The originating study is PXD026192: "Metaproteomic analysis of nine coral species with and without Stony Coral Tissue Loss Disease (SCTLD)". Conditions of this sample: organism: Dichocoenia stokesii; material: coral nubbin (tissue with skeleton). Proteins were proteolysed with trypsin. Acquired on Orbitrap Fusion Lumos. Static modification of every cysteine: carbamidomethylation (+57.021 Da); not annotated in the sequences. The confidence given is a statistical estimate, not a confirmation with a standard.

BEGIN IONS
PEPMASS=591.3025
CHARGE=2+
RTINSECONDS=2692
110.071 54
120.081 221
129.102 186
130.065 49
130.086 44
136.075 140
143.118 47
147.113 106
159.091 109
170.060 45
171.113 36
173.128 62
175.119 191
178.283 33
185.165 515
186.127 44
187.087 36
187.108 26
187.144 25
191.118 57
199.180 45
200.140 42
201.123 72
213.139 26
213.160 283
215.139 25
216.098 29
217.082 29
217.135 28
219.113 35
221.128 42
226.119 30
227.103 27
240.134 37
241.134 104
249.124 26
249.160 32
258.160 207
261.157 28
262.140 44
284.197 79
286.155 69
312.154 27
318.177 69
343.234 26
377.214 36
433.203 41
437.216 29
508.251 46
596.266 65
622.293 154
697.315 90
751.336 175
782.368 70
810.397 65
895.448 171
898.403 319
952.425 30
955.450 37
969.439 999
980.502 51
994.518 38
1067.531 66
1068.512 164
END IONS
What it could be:
1. IVAFENAFDR | 99%
Formula: C54H80N14O16
Monoisotopic mass: 1180.5877 Da
Precursor error: +2.3 ppm
Intensity explained: 55%
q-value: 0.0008
Stretches of unproven order: F8-D9
Identified fragments: y8 (969.439), a2 (185.165), y7 (898.403), b2 (213.160), imm(F) (120.081), y1 (175.119), y6 (751.336), y9 (1068.512), y5 (622.293), b3 (284.197), internal AF-CO (191.118), internal VA-CO (143.118), y4 (508.251), internal VA (171.113), internal AF (219.113), y3 (437.216)